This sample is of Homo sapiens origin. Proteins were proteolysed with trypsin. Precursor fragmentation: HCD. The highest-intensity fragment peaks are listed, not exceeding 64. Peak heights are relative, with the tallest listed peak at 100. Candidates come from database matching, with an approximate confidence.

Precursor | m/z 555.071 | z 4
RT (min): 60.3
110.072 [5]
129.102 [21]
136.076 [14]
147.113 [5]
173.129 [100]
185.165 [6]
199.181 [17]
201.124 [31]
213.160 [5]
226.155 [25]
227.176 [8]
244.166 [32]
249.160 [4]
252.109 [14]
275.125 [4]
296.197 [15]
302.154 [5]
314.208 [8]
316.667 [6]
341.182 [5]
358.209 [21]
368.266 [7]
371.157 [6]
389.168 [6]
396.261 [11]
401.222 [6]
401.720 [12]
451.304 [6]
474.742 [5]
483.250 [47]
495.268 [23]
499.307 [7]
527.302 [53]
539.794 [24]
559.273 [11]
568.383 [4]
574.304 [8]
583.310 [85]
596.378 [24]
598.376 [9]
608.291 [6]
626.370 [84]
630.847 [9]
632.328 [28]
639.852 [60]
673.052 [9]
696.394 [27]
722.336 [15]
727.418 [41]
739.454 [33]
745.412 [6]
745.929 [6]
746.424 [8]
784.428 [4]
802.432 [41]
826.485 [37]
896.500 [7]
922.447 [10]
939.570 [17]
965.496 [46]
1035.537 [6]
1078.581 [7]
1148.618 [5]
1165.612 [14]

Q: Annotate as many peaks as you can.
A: {"147.113": "y1 +K", "244.166": "y2 +P", "358.209": "y3 +N", "495.268": "y4 +H", "632.328": "y5 +H", "316.667": "y5(2+)", "745.412": "y6 +L", "802.432": "y7 +G", "401.720": "y7(2+)", "965.496": "y8 +Y", "483.250": "y8(2+)", "1078.581": "y9 +I", "539.794": "y9(2+)", "1165.612": "y10 +S", "583.310": "y10(2+)", "639.852": "y11(2+) +L", "696.394": "y12(2+) +L", "745.929": "y13(2+) +V", "896.500": "y16(2+) +GIM", "673.052": "y18(3+) +PK", "201.124": "b2 +SL", "596.378": "b6", "727.418": "b7 +M", "826.485": "b8 +V", "939.570": "b9 +L", "129.102": "y1-H2O", "226.155": "y2-H2O", "341.182": "y3-NH3", "474.742": "y8-NH3(2+)", "574.304": "y10-H2O(2+)", "630.847": "y11-H2O(2+)", "173.129": "a2", "568.383": "a6", "185.165": "internal VL-CO", "199.181": "internal LL-CO", "213.160": "internal VL", "227.176": "internal LL", "252.109": "internal HN", "275.125": "internal HH", "296.197": "internal LLS-H2O", "302.154": "internal GIM", "314.208": "internal LLS", "389.168": "internal HHN", "396.261": "internal LPKG", "401.222": "internal GIMV", "527.302": "internal PKGIM", "626.370": "internal PKGIMV", "110.072": "imm. H", "136.076": "imm. Y", "746.424": "y13(2+) iso1"}

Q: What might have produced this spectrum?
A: SLPKGIMVLLSIYGLHHNPK (prob. 99%)

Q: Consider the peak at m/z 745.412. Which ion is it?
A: At m/z 745.412: y6, corresponding to the last 6 residues (LHHNPK), charge 1+.